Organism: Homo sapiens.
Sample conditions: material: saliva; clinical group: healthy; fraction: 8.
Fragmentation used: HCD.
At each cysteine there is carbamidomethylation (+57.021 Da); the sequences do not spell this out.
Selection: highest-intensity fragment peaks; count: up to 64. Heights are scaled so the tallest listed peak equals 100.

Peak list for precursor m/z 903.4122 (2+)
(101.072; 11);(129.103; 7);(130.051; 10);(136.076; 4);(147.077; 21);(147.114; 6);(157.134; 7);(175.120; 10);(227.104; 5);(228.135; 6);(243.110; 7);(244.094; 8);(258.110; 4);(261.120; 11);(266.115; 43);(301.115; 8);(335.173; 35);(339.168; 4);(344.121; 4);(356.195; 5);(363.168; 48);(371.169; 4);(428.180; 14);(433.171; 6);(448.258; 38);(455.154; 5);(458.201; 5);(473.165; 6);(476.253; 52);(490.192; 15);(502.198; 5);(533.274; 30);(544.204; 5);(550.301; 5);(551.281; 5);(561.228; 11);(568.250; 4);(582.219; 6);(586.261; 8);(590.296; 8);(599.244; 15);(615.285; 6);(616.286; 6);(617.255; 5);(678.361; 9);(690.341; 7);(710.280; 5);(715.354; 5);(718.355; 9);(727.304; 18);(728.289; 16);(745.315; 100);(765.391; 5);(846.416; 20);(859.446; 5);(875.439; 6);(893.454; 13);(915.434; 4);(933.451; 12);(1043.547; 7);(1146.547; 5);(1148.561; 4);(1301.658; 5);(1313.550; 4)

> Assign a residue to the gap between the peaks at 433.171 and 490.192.
Spacing 57.021 -> glycine (G), residue mass 57.021.

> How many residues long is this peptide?
It contains 19 residues.

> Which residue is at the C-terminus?
Q (glutamine).

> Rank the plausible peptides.
(pyro)-QGPPLGGQQSQPSAGDGNQ, probability 99%

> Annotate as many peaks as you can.
101.072 = immonium Q, 130.051 = y1-NH3, 147.077 = y1, 228.135 = int. LGG, 243.110 = y2-H2O, 244.094 = y2-NH3, 261.120 = y2, 266.115 = b3, 301.115 = y3-NH3, 335.173 = a4, 344.121 = int. GDGN, 356.195 = int. LGGQ, 363.168 = b4, 371.169 = int. GGQQ, 428.180 = int. PSAGD, 433.171 = y4, 448.258 = a5, 473.165 = y5-NH3, 476.253 = b5, 490.192 = y5, 533.274 = b6, 544.204 = y6-NH3, 550.301 = int. PPLGGQ, 561.228 = y6, 590.296 = b7, 718.355 = b8, 727.304 = y8-H2O, 728.289 = y8-NH3, 745.315 = y8, 846.416 = b9, 915.434 = b10-H2O, 933.451 = b10, 1313.550 = y14-NH3

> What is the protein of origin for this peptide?
Salivary acidic proline-rich phosphoprotein 1/2 (PRH1, P02810), residues 47 to 65.